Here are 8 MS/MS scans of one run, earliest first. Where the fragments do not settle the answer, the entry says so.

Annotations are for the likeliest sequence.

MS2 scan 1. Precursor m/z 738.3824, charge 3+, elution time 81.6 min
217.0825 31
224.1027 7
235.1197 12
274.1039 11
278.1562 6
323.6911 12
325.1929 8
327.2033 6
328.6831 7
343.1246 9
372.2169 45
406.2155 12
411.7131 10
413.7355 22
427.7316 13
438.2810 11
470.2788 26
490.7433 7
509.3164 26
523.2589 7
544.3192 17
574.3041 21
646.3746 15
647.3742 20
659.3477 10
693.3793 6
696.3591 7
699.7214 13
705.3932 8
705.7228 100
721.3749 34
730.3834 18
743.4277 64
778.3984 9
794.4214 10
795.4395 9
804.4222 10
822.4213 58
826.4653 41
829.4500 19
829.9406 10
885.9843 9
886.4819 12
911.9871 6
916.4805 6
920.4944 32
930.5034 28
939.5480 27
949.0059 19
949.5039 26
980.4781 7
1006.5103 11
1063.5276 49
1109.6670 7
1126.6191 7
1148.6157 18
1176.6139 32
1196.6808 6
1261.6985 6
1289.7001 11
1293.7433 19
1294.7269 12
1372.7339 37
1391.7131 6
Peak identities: 235.1197 PH internal | 278.1562 b2 | 323.6911 y6++ | 325.1929 y3 | 372.2169 y7++ | 406.2155 b3 | 411.7131 b7++ | 413.7355 y8-H3PO4++ | 438.2810 y4 | 470.2788 y9-H3PO4++ | 509.3164 y5 | 523.2589 b10-H2O++ | 574.3041 b5 | 646.3746 y6 | 647.3742 y13-H3PO4++ | 693.3793 a6 | 696.3591 y13++ | 705.7228 precursor-H3PO4+++ | 721.3749 b6 | 743.4277 y7 | 822.4213 b7 | 826.4653 y8-H3PO4 | 939.5480 y9-H3PO4 | 1006.5103 b9 | 1063.5276 b10 | 1148.6157 a11 | 1176.6139 b11 | 1196.6808 y12-H3PO4 | 1261.6985 a12 | 1289.7001 b12 | 1293.7433 y13-H3PO4 | 1372.7339 b13-H3PO4 | 1391.7131 y13
Call: R(+6)DQPAFTPSGILT(ph)PHALGSR(+6), 99%
PTMs: a heavy SILAC label on R1, phosphorylation on T13 and a heavy SILAC label on R20; Intensity explained: 66%; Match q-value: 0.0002; Protein's organism: Homo sapiens; Precursor neutral mass: 2212.125 Da

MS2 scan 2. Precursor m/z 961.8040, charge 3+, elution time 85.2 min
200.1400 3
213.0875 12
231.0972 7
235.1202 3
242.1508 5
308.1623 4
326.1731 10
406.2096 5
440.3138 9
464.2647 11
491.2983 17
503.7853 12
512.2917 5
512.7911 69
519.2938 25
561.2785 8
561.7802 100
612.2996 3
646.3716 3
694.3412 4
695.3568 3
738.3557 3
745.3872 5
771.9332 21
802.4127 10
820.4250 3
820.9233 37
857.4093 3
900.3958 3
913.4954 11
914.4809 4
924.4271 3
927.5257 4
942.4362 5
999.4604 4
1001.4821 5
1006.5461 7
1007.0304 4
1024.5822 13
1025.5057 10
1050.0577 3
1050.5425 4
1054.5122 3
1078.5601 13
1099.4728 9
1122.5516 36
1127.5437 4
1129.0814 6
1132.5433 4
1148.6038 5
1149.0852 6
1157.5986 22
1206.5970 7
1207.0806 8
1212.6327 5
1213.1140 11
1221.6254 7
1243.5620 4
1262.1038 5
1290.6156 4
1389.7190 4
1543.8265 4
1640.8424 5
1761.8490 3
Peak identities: 213.0875 b2-H2O | 231.0972 b2 | 242.1508 IQ internal | 326.1731 b3-H2O | 406.2096 PPGPG internal | 440.3138 y3 | 464.2647 y8-H3PO4++ | 512.7911 y9-H3PO4++ | 519.2938 PPGPGI internal | 561.7802 y9++ | 612.2996 b6-H2O | 646.3716 y12-H3PO4++ | 694.3412 y5 | 695.3568 y12++ | 771.9332 y15-H3PO4++ | 820.9233 y15++ | 857.4093 y6 | 913.4954 y18-H3PO4++ | 927.5257 y8-H3PO4 | 942.4362 b9-H2O | 999.4604 b10-H2O | 1006.5461 y19-H3PO4++ | 1024.5822 y9-H3PO4 | 1025.5057 y8 | 1050.0577 y20-H3PO4++ | 1078.5601 y21-H3PO4++ | 1122.5516 y9 | 1127.5437 y21++ | 1129.0814 y22-H3PO4++ | 1157.5986 y23-H3PO4++ | 1206.5970 y23++ | 1221.6254 y24-H3PO4++ | 1243.5620 b12 | 1262.1038 y24-NH3++ | 1389.7190 y12 | 1640.8424 y15 | 1761.8490 b18
Call: ETIQGTGSWGPEPPGPGIPPAYSS(ph)PR(+6)R(+6), 80%; alternatively ETIQGTGSWGPEPPGPGIPPAYS(ph)SPR(+6)R(+6), 15%
Too few site-determining ions to place the modification firmly.
Protein's organism: Homo sapiens; Precursor neutral mass: 2882.390 Da

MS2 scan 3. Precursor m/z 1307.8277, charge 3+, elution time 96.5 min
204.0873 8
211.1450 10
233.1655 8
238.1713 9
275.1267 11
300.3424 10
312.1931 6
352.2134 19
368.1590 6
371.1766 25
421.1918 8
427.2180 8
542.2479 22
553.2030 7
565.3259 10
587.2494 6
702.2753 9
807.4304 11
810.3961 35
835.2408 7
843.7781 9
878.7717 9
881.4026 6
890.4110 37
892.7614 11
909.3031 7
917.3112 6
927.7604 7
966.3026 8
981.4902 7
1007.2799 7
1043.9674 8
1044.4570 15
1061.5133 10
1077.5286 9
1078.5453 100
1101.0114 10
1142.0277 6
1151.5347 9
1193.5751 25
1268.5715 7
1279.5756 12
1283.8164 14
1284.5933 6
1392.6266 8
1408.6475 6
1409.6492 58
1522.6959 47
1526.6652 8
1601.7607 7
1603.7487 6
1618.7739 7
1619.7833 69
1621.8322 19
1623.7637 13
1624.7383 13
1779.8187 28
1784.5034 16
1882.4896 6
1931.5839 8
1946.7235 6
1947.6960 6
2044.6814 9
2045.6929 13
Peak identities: 211.1450 PI internal | 238.1713 y2 | 312.1931 PIT internal | 352.2134 y3 | 368.1590 GYF internal | 371.1766 IC(cam)P internal | 421.1918 FIC(cam) internal | 427.2180 PITD internal | 542.2479 PITDD internal | 553.2030 b6 | 565.3259 y5 | 807.4304 y7 | 810.3961 y15++ | 881.4026 y16-H2O++ | 890.4110 y16++ | 892.7614 b17-H3PO4++ | 909.3031 b10-H3PO4 | 966.3026 b18-H3PO4++ | 981.4902 y9 | 1007.2799 b10 | 1061.5133 y10-NH3 | 1078.5453 y10 | 1193.5751 y11 | 1392.6266 y13-NH3 | 1409.6492 y13 | 1601.7607 y15-H2O | 1619.7833 y15 | 1779.8187 y16 | 1882.4896 b17 | 1931.5839 b18-H3PO4 | 2044.6814 b19-H3PO4 | 2045.6929 b19-H3PO4 isotope
Call: AGHDGDS(ph)DGDS(ph)DDEEGYFIC(cam)PITDDPSSNQNVNSK(+4), 75%; alternatively AGHDGDS(ph)DGDSDDEEGY(ph)FIC(cam)PITDDPSSNQNVNSK(+4), 15%
Too few site-determining ions to place the modification firmly.
Protein's organism: Homo sapiens; Precursor neutral mass: 3920.461 Da

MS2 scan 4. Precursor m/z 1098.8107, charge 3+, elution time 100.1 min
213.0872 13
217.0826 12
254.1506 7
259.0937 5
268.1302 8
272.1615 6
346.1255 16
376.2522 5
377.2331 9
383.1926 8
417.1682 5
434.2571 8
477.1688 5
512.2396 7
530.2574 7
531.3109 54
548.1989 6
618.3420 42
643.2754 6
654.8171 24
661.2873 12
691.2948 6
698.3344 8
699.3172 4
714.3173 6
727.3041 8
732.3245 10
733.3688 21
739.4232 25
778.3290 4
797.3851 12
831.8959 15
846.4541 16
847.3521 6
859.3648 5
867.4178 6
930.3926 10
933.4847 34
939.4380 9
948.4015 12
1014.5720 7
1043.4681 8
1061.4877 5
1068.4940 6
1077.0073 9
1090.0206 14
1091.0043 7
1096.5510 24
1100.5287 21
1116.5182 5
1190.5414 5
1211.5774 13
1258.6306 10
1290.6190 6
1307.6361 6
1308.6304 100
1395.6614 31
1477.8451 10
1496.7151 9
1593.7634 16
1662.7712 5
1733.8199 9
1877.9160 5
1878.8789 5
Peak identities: 213.0872 PD internal | 217.0826 SE internal | 254.1506 b3-H2O | 259.0937 EE internal | 272.1615 b3 | 346.1255 SEE internal | 377.2331 y3 | 383.1926 b4-H2O | 434.2571 y4 | 477.1688 SEEM internal | 512.2396 b5-H2O | 531.3109 y5 | 618.3420 y6 | 643.2754 b6-H2O | 654.8171 y12++ | 661.2873 b6 | 691.2948 PDYSLD internal | 698.3344 y13++ | 714.3173 b7-H2O | 732.3245 b7 | 733.3688 y7 | 797.3851 y15++ | 831.8959 y16-H3PO4++ | 846.4541 y8 | 847.3521 b8 | 867.4178 y17-H3PO4++ | 930.3926 b9-H2O | 933.4847 y9 | 939.4380 y19-H3PO4++ | 948.4015 b9 | 1043.4681 b10-H2O | 1061.4877 b10 | 1068.4940 y21-H3PO4++ | 1096.5510 y10 | 1211.5774 y11 | 1290.6190 y12-H2O | 1308.6304 y12 | 1395.6614 y13 | 1496.7151 y14 | 1593.7634 y15 | 1662.7712 y16-H3PO4 | 1733.8199 y17-H3PO4
Call: ALSEEMADTLEEGSAS(ph)PTSPDYSLDSPGPEK(+4), 98%
PTMs: phosphorylation on S16 and a SILAC label on K31; Intensity explained: 78%; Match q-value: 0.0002; Protein's organism: Homo sapiens; Precursor neutral mass: 3293.410 Da

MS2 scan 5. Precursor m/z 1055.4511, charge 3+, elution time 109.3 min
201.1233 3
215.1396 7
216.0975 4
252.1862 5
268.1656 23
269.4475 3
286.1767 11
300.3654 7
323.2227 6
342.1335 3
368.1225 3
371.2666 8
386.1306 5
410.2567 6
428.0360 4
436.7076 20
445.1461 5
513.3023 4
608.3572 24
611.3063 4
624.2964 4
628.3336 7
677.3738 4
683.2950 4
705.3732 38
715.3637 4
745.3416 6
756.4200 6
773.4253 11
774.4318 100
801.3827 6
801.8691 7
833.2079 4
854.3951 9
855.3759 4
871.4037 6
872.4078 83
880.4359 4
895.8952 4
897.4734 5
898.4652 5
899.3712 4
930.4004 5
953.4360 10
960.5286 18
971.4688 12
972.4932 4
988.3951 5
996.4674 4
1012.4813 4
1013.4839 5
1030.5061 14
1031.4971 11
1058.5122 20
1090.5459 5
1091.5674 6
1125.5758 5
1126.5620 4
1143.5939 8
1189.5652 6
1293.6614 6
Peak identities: 201.1233 SL internal | 215.1396 b2 | 252.1862 y2 | 268.1656 b3-H2O | 286.1767 b3 | 323.2227 y3 | 410.2567 y4 | 436.7076 y8++ | 513.3023 b5 | 608.3572 y6 | 611.3063 b6-NH3 | 628.3336 b6 | 677.3738 y7-H3PO4 | 715.3637 b7 | 774.4318 y8-H3PO4 | 854.3951 y8-H2O | 855.3759 y8-NH3 | 872.4078 y8 | 897.4734 b9-H2O | 960.5286 y10-H3PO4 | 971.4688 y9 | 1013.4839 b10-NH3 | 1030.5061 b10 | 1058.5122 y10 | 1091.5674 y11-H3PO4 | 1125.5758 b11-H2O | 1126.5620 b11-NH3 | 1143.5939 b11
Call: LTALNDSSLDLSM(ox)DS(ph)DNSMSVPS(ph)PTSATK(+4), 70%; alternatively LTALNDSSLDLS(ph)M(ox)DSDNSMSVPS(ph)PTSATK(+4), 20%; alternatively LTALNDSSLDLSM(ox)DSDNS(ph)MSVPS(ph)PTSATK(+4), 10%
Too few site-determining ions to place the modification firmly.
Protein's organism: Homo sapiens; Precursor neutral mass: 3163.331 Da

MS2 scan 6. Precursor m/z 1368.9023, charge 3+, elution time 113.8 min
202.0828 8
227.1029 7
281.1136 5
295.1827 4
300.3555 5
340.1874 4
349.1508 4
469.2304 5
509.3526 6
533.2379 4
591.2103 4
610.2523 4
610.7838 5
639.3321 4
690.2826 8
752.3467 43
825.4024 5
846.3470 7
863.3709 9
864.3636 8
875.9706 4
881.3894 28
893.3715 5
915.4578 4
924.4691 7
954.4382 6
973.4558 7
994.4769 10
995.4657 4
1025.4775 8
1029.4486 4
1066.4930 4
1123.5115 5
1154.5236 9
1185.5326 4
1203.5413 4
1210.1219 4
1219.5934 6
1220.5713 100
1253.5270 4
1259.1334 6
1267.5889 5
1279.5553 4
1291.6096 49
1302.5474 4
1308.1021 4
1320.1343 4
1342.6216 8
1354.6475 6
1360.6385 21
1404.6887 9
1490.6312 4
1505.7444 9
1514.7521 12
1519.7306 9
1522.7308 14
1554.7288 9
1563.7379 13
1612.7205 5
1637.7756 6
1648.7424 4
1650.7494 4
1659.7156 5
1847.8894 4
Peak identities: 227.1029 EP internal | 295.1827 y2 | 340.1874 EPL internal | 469.2304 EPLE internal | 610.7838 y10++ | 690.2826 b6 | 752.3467 y6 | 863.3709 y7-H2O | 864.3636 y7-NH3 | 881.3894 y7 | 994.4769 y8 | 1025.4775 y17++ | 1029.4486 b9 | 1123.5115 y9 | 1185.5326 b11 | 1203.5413 y10-NH3 | 1220.5713 y10 | 1291.6096 y11 | 1404.6887 y12 | 1519.7306 y13 | 1648.7424 y14 | 1659.7156 y27++
Call: VDVSC(cam)EPLEGVEK(+4)C(cam)S(ph)DS(ph)QSWEDIAPEIEPC(cam)AENR(+6), 30%; alternatively VDVSC(cam)EPLEGVEK(+4)C(cam)SDS(ph)QS(ph)WEDIAPEIEPC(cam)AENR(+6), 30%; alternatively VDVSC(cam)EPLEGVEK(+4)C(cam)S(ph)DSQS(ph)WEDIAPEIEPC(cam)AENR(+6), 25%
Too few site-determining ions to place the modification firmly.
Protein's organism: Homo sapiens; Precursor neutral mass: 4103.685 Da

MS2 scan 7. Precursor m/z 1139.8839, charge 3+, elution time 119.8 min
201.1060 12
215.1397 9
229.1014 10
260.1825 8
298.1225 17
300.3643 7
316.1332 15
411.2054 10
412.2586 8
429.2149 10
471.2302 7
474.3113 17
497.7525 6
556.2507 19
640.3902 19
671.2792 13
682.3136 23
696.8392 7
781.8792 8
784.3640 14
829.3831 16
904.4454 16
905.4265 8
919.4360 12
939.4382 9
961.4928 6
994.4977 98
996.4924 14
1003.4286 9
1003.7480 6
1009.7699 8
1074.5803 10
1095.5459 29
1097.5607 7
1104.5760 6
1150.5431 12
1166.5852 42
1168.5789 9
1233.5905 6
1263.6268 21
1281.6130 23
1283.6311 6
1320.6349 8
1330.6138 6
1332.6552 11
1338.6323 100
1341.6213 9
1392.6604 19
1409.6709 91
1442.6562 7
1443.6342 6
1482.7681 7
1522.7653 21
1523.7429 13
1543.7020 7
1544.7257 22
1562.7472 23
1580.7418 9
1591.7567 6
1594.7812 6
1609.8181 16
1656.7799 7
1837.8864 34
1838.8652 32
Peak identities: 201.1060 PM-CO internal | 215.1397 b2 | 229.1014 PM internal | 260.1825 PR(+6) internal | 298.1225 SPM-H2O internal | 316.1332 SPM internal | 429.2149 SPMI internal | 471.2302 PMIE internal | 474.3113 b4 | 497.7525 y8++ | 556.2507 y4 | 640.3902 b6-H3PO4 | 671.2792 y5 | 696.8392 b12++ | 781.8792 b14-H2O++ | 784.3640 y6 | 904.4454 b8-H2O | 905.4265 b8-NH3 | 919.4360 y17++ | 939.4382 b17-H2O++ | 994.4977 y8 | 1095.5459 y9 | 1150.5431 b10 | 1166.5852 y10 | 1263.6268 b11 | 1281.6130 y11 | 1338.6323 y12 | 1392.6604 b12 | 1409.6709 y13 | 1482.7681 b14-H3PO4 | 1522.7653 y14 | 1544.7257 y28-H2O++ | 1562.7472 b14-H2O | 1580.7418 b14 | 1837.8864 y17
Call: LTPR(+6)PS(ph)PSPMIESTPMSIAGDATPLLDEMDR(+6), 80%; alternatively LTPR(+6)PSPS(ph)PMIESTPMSIAGDATPLLDEMDR(+6), 15%
Too few site-determining ions to place the modification firmly.
Protein's organism: Homo sapiens; Precursor neutral mass: 3416.630 Da

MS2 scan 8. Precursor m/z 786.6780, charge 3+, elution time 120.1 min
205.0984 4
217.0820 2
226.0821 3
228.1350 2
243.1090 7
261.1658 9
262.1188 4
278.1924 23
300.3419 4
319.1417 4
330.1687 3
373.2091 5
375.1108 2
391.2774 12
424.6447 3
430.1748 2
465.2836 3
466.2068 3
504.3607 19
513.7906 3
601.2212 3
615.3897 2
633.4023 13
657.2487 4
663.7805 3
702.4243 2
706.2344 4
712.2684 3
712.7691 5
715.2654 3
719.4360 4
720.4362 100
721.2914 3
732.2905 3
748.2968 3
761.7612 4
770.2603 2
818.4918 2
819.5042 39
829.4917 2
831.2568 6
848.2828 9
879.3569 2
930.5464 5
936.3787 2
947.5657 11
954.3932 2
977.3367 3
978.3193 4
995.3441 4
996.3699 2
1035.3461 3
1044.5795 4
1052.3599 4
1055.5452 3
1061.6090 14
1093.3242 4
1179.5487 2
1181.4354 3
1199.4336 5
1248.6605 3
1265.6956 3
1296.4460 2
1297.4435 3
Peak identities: 205.0984 FG internal | 217.0820 SE internal | 228.1350 QV internal | 243.1090 NQ internal | 261.1658 y2-NH3 | 262.1188 FN internal | 278.1924 y2 | 319.1417 GFN internal | 330.1687 SEL internal | 375.1108 b6-H3PO4++ | 391.2774 y3 | 424.6447 b7-H3PO4++ | 465.2836 y8-H2O++ | 466.2068 FGFN internal | 504.3607 y4 | 615.3897 y5-H2O | 633.4023 y5 | 657.2487 b11-H3PO4++ | 702.4243 y6-H2O | 706.2344 b11++ | 720.4362 y6 | 770.2603 b12++ | 819.5042 y7 | 848.2828 b7-H3PO4 | 947.5657 y8 | 995.3441 b8-H3PO4 | 1044.5795 y9-NH3 | 1052.3599 b9-H3PO4 | 1061.6090 y9 | 1093.3242 b8 | 1199.4336 b10-H3PO4 | 1248.6605 y11-NH3 | 1265.6956 y11
Call: C(cam)S(ph)SQHS(ph)VFGFNQVSELLPR(+6), 45%; alternatively C(cam)SS(ph)QHS(ph)VFGFNQVSELLPR(+6), 40%; alternatively C(cam)S(ph)S(ph)QHSVFGFNQVSELLPR(+6), 10%
Too few site-determining ions to place the modification firmly.
Protein's organism: Homo sapiens; Precursor neutral mass: 2357.012 Da

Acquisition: The sample originates from Homo sapiens. The peptides come from proteins digested with trypsin. Fragmentation: HCD; instrument: Q Exactive HF-X.